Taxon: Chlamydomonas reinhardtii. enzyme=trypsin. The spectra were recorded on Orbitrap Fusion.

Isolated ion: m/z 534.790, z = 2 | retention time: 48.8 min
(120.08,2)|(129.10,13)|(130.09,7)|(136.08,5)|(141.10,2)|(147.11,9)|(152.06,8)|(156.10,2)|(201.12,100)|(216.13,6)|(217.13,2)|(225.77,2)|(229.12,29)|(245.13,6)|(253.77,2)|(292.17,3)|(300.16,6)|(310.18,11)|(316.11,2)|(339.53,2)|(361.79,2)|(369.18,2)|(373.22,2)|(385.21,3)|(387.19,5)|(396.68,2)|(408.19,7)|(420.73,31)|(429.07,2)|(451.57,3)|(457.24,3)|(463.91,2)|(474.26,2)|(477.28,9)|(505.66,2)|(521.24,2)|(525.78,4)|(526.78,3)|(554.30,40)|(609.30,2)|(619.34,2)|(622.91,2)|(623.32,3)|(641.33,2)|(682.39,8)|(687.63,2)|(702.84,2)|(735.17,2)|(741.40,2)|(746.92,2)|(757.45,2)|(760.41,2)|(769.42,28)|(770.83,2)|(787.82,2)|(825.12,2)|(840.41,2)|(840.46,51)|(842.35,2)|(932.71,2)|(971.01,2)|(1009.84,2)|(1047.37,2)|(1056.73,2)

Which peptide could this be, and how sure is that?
{"DLASKPFYK": 0.99}

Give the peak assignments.
a2: 201.12
y7: 840.46
y4: 554.30
y7++: 420.73
b2: 229.12
y6: 769.42
y1-H2O: 129.10
y2: 310.18
y8++: 477.28
y1: 147.11
y5: 682.39
internal PFY: 408.19
y1-NH3: 130.09
internal PF: 245.13
internal SK: 216.13
b3: 300.16
imm. Y: 136.08
b4: 387.19
p-H2O++: 525.78
y3: 457.24
y6++: 385.21
y2-H2O: 292.17
internal PF-CO: 217.13
b7-H2O: 741.40
b4-H2O: 369.18
internal KPF: 373.22
imm. F: 120.08

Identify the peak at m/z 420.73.
The ion at m/z 420.73 is y7++, corresponding to the last 7 residues (ASKPFYK), charge 2+.

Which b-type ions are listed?
b2, b3 and b4.

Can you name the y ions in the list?
y1, y2, y3, y4, y5, y6, y7 and y8.